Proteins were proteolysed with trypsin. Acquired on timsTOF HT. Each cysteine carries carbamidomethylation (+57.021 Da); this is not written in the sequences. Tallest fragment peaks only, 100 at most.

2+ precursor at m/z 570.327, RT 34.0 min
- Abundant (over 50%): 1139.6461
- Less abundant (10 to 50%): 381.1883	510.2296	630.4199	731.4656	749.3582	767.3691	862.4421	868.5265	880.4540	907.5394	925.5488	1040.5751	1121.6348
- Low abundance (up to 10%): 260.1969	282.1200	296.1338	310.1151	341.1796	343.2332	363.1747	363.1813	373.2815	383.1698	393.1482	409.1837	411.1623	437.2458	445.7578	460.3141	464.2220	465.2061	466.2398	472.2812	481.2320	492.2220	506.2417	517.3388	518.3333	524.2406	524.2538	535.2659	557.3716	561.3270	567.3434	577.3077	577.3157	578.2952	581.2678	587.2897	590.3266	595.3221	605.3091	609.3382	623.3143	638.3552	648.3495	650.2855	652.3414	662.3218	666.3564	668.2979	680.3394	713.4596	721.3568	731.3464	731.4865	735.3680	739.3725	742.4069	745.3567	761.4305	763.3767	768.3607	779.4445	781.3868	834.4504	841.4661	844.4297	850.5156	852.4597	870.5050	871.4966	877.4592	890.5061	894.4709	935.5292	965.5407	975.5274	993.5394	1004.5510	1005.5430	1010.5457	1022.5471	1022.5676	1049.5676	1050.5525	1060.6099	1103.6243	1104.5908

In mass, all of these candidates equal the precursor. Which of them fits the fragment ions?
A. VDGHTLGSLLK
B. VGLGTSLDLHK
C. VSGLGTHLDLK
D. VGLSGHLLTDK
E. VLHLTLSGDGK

Option A, VDGHTLGSLLK. Match counts for b and y ions: 16 for A, 2 for B, 5 for C, 3 for D and 2 for E.

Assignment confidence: 99%
Fragment matches: y2 (260.1969), int(GHT) (296.1338), int(DGH) (310.1151), y3 (373.2815), a4 (381.1883), b4 (409.1837), int(DGHT) (411.1623), y4 (460.3141), b5-H2O (492.2220), b5 (510.2296), y5 (517.3388), a6 (595.3221), b6-H2O (605.3091), b6 (623.3143), y6 (630.4199), a7 (652.3414), b7-H2O (662.3218), b7 (680.3394), y7-H2O (713.4596), y7 (731.4656), a8 (739.3725), b8-H2O (749.3582), b8 (767.3691), y8-H2O (850.5156), a9 (852.4597), b9-H2O (862.4421), y8 (868.5265), b9 (880.4540), y9-H2O (907.5394), y9 (925.5488), a10 (965.5407), b10-H2O (975.5274), b10 (993.5394), y10-H2O (1022.5676), y10 (1040.5751), prec (1139.6461)